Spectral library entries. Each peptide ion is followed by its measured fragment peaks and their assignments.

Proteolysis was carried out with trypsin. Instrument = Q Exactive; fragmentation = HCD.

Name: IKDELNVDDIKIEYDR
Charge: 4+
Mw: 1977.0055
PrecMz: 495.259
mz: [141.10, 158.09, 169.10, 173.13, 175.12, 177.10, 185.06, 186.12, 187.14, 197.13, 197.16, 201.12, 203.07, 214.12, 215.10, 215.14, 217.08, 225.12, 225.16, 226.12, 228.13, 231.06, 242.19, 243.13, 244.13, 245.08, 254.11, 270.18, 272.12, 273.12, 277.17, 277.66, 286.18, 288.20, 290.15, 293.22, 312.15, 330.13, 334.68, 339.20, 344.14, 348.68, 355.16, 355.27, 357.21, 358.16, 358.21, 373.17, 379.23, 383.16, 384.22, 401.17, 403.70, 409.21, 412.22, 415.22, 417.24, 427.15, 428.75, 436.18, 440.25, 453.21, 458.26, 468.24, 468.76, 470.30, 472.20, 486.26, 507.27, 514.25, 526.27, 538.25, 546.29, 564.24, 571.34, 574.78, 582.25, 583.79, 585.33, 599.34, 600.30, 633.32, 636.31, 638.31, 654.34, 659.37, 681.83, 685.39, 690.34, 695.33, 713.38, 744.35, 746.40, 749.39, 797.36, 823.43, 878.44, 936.51, 1051.54, 1166.57]
RelativeIntensity: [5, 4, 6, 9, 41, 4, 5, 10, 3, 10, 6, 16, 3, 4, 4, 31, 7, 5, 3, 4, 5, 6, 15, 14, 6, 13, 3, 3, 3, 4, 4, 3, 10, 11, 5, 4, 5, 13, 4, 6, 5, 4, 3, 3, 6, 5, 3, 3, 4, 3, 6, 13, 8, 3, 37, 4, 10, 3, 5, 4, 3, 26, 7, 5, 21, 3, 3, 15, 4, 5, 17, 5, 21, 4, 3, 5, 57, 43, 4, 8, 10, 15, 3, 3, 5, 7, 5, 3, 4, 100, 13, 3, 20, 11, 4, 48, 3, 6, 4, 5]
assignment: [null, "y1-NH3+", null, null, "y1+", null, null, "int(NV-CO)", null, null, null, null, "int(DD-CO)", "int(NV)", "int(VD)", "int(EL-CO)", "int(DE-CO)", "int(EL-H2O)", "b2-NH3+", null, "int(LN)", "int(DD)", "b2+", "int(EL)", "int(KD)", "int(DE)", null, null, null, "y2-NH3+", null, null, null, null, "y2+", null, null, "int(VDD)", null, "b3-H2O+", "int(DDI)", "b6-NH3++", "int(KDE-H2O)", "int(IKI)", "b3+", "int(DEL)", null, "int(KDE)", null, null, null, null, "y6-NH3++", null, "y6++", null, null, null, null, "y3-NH3+", null, "y3+", "a4+", "b4-H2O+", "y7++", "int(DIKI)", "int(DELN)", "b4+", null, null, "y8++", null, null, "y4-H2O+", "a5+", "y9-H2O++", "y4+", "y9++", null, "b5+", null, "y10++", null, null, null, null, "y11-NH3++", "a6+", "y11++", "y5+", "b6+", null, null, null, null, "y6+", null, "y7+", "y8+", "y9+"]
Certainty: 0.99

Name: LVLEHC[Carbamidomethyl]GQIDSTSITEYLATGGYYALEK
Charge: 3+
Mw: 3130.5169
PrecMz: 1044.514
mz: [215.14, 229.12, 231.10, 235.11, 240.10, 240.13, 243.13, 245.10, 249.16, 258.11, 258.14, 265.12, 276.16, 277.15, 278.11, 284.16, 293.11, 302.17, 326.17, 326.24, 348.19, 355.12, 373.14, 374.14, 384.16, 389.24, 394.16, 450.20, 460.28, 483.18, 484.22, 486.22, 487.22, 507.25, 512.21, 583.29, 592.35, 595.25, 613.26, 617.80, 623.34, 625.30, 626.80, 659.32, 666.29, 668.82, 684.30, 693.83, 702.83, 708.34, 711.84, 725.30, 726.35, 752.37, 762.34, 768.38, 769.39, 779.37, 786.41, 797.38, 809.39, 818.90, 827.91, 838.38, 843.42, 883.43, 890.40, 892.43, 900.45, 937.46, 953.41, 1001.50, 1018.45, 1050.54, 1052.56, 1054.51, 1072.53, 1131.54, 1160.16, 1165.57, 1185.62, 1192.16, 1210.52, 1252.60, 1317.62, 1335.64, 1348.68, 1353.65, 1404.66, 1422.67, 1440.68, 1477.72, 1535.75, 1553.76, 1578.77, 1617.75, 1618.76, 1692.87, 1765.83, 1783.85]
RelativeIntensity: [13, 7, 28, 6, 7, 8, 11, 7, 15, 8, 25, 6, 25, 12, 7, 15, 9, 6, 8, 6, 7, 9, 7, 9, 6, 35, 25, 6, 45, 6, 9, 6, 9, 8, 11, 12, 8, 12, 10, 6, 29, 6, 9, 7, 6, 7, 6, 6, 24, 8, 21, 11, 7, 10, 7, 6, 6, 8, 9, 7, 11, 15, 10, 7, 32, 10, 8, 8, 95, 35, 14, 85, 12, 36, 8, 12, 100, 8, 7, 35, 45, 11, 6, 11, 6, 12, 30, 10, 6, 26, 14, 13, 16, 23, 22, 9, 10, 10, 7, 10]
assignment: ["int(IT)", "int(ID)", "int(TE)", "int(YA)", null, null, "int(LE)", null, "int(YL-CO)", null, "y2-H2O+", "int(EY-CO)", "y2+", "int(YL)", "int(GGY)", "int(TSI-H2O)", "int(EY)", "int(TSI)", null, "b3+", "int(YLA)", null, null, null, "int(GYY)", "y3+", "int(TEY)", null, "y4+", "int(HC[Carbamidomethyl]GQ)", null, null, null, "int(ITEY)", null, "b10++", "b5+", null, null, "b11-H2O++", "y5+", null, "b11++", null, null, null, null, null, null, null, "b13-H2O++", null, null, null, null, null, null, null, "y6+", null, null, "b15-H2O++", "b15++", null, "y7+", "y8-NH3+", null, "b16++", "y8+", "b8+", null, "y9+", null, "b9+", null, "y10-H2O+", "y10+", null, null, "b10+", "y11+", null, null, "b11+", null, "b12-H2O+", "y12+", "b12+", null, "b13-H2O+", "b13+", "y13+", "b14-H2O+", "b14+", "y14+", null, null, null, "b16-H2O+", "b16+"]
Certainty: 0.99

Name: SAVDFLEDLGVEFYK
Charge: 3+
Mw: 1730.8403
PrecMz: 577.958
mz: [120.08, 129.10, 130.09, 131.08, 136.08, 141.07, 143.12, 147.11, 149.04, 157.10, 158.09, 159.08, 167.06, 173.13, 175.12, 183.11, 183.15, 185.16, 187.11, 197.13, 199.07, 199.14, 199.18, 201.12, 211.14, 213.09, 213.16, 215.10, 215.14, 217.08, 227.07, 227.17, 229.12, 231.11, 233.16, 235.11, 243.13, 245.08, 248.16, 249.12, 258.14, 261.12, 261.16, 263.10, 267.11, 272.17, 277.12, 283.14, 286.14, 288.20, 299.06, 310.18, 310.21, 316.15, 332.12, 355.16, 358.16, 359.03, 362.17, 373.17, 376.19, 388.19, 395.23, 403.16, 415.04, 417.24, 421.17, 433.21, 457.24, 460.25, 475.00, 488.28, 500.28, 502.23, 505.23, 514.30, 520.24, 531.31, 568.28, 581.17, 585.35, 586.29, 598.33, 629.32, 633.32, 666.38, 670.24, 684.22, 685.35, 688.36, 693.32, 702.23, 705.37, 719.33, 742.37, 831.49, 835.43, 855.46, 970.48, 971.49]
RelativeIntensity: [100, 45, 16, 22, 45, 5, 10, 29, 8, 15, 8, 23, 22, 21, 33, 5, 16, 8, 15, 12, 5, 4, 10, 31, 11, 4, 4, 12, 18, 4, 11, 5, 12, 5, 14, 14, 15, 18, 11, 9, 9, 4, 11, 14, 5, 4, 5, 5, 24, 16, 19, 24, 4, 4, 4, 4, 9, 11, 5, 13, 10, 4, 4, 15, 4, 17, 4, 9, 22, 8, 19, 8, 8, 4, 5, 4, 12, 5, 15, 4, 4, 21, 4, 20, 5, 8, 9, 4, 9, 10, 11, 11, 4, 4, 59, 4, 4, 9, 8, 9]
assignment: ["immonium F", "y1-H2O+", "y1-NH3+", "a2+", "immonium Y", "b2-H2O+", null, "y1+", null, null, null, "b2+", null, null, null, null, null, null, null, null, null, null, null, null, null, null, null, null, null, null, null, null, null, null, null, null, null, null, null, null, "b3+", null, null, null, null, null, null, null, "int(AVD)", null, null, "y2+", null, null, null, "b4-H2O+", "int(LED)", null, "int(VDF)", "b4+", "int(DFL)", null, null, null, null, null, null, "int(AVDF)", "y3+", null, null, null, null, "b5-H2O+", "int(DFLE)", null, "b5+", null, "y4-H2O+", null, null, "y4+", null, null, "b6+", null, null, null, "y5+", null, null, null, null, null, "y6+", null, null, "y7+", "y8+", "y8+ iso1"]
Certainty: 0.90

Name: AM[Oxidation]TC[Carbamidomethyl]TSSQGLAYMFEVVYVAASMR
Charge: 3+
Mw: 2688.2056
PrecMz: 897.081
mz: [201.12, 202.05, 207.11, 213.09, 219.08, 219.11, 228.13, 229.12, 235.11, 235.14, 240.10, 242.15, 249.12, 251.12, 262.09, 263.14, 267.12, 277.12, 279.12, 289.13, 295.11, 298.18, 302.12, 306.16, 314.12, 320.13, 326.17, 334.18, 362.21, 366.15, 376.16, 376.19, 393.19, 397.21, 405.21, 408.16, 442.18, 447.20, 457.24, 464.23, 470.68, 480.16, 487.26, 490.19, 507.23, 513.22, 527.22, 535.26, 537.26, 544.27, 551.26, 553.73, 562.74, 563.20, 571.22, 581.21, 634.33, 635.27, 635.76, 642.26, 644.27, 650.23, 652.34, 668.24, 707.33, 709.79, 779.39, 780.37, 784.32, 797.40, 865.32, 883.33, 900.53, 906.40, 922.34, 923.33, 940.35, 954.04, 995.53, 1017.50, 1035.42, 1035.51, 1053.43, 1060.47, 1088.45, 1089.44, 1106.46, 1124.47, 1124.58, 1247.59, 1269.52, 1271.65, 1287.53, 1401.56, 1402.69, 1418.57, 1431.72, 1451.62, 1565.76, 1636.78]
RelativeIntensity: [5, 5, 5, 5, 14, 4, 3, 6, 6, 10, 3, 4, 7, 12, 3, 10, 6, 33, 12, 4, 7, 3, 3, 10, 3, 9, 3, 4, 4, 4, 6, 10, 28, 4, 4, 18, 4, 3, 3, 42, 10, 4, 2, 3, 4, 3, 9, 54, 3, 4, 2, 3, 18, 3, 6, 5, 48, 3, 3, 4, 11, 4, 3, 3, 2, 5, 3, 3, 3, 100, 3, 4, 3, 3, 5, 3, 15, 2, 40, 2, 5, 6, 10, 3, 3, 3, 9, 23, 32, 6, 5, 38, 14, 3, 15, 6, 3, 3, 9, 6]
assignment: ["int(EV-CO)", null, "int(AY-CO)", null, "b2+", null, null, "int(EV)", "int(AY)", "int(VY-CO)", null, "int(GLA)", "int(FE-CO)", "int(MF-CO)", "int(TC[Carbamidomethyl])", "int(VY)", "int(YM-CO)", "int(FE)", "int(MF)", "y2-NH3+", "int(YM)", null, "b3-H2O+", "y2+", null, "b3+", null, "int(YVA)", "int(VVY)", "int(AYM)", "y3-NH3+", "int(FEV)", "y3+", null, "int(GLAY)", "int(MFE)", "int(YMF)", "y4-NH3+", null, "y4+", null, "b4+", null, null, "int(MFEV)", "int(AYMF)", null, "y5+", null, null, null, null, null, "b5-H2O+", "int(YMFE)", "b5+", "y6+", null, null, null, null, "b6-H2O+", null, "b6+", null, null, "y7-H2O+", "y7-NH3+", null, "y7+", "b8-H2O+", "b8+", null, null, "b9-H2O+", "b9-NH3+", "b9+", null, "y9+", null, "b10-H2O+", null, "b10+", "b11-CH4SO+", null, null, "b11-H2O+", "b11+", "y10+", null, "b12-H2O+", "y11+", "b12+", null, "y12+", "b13+", null, null, "y13+", "y14+"]
Certainty: 0.90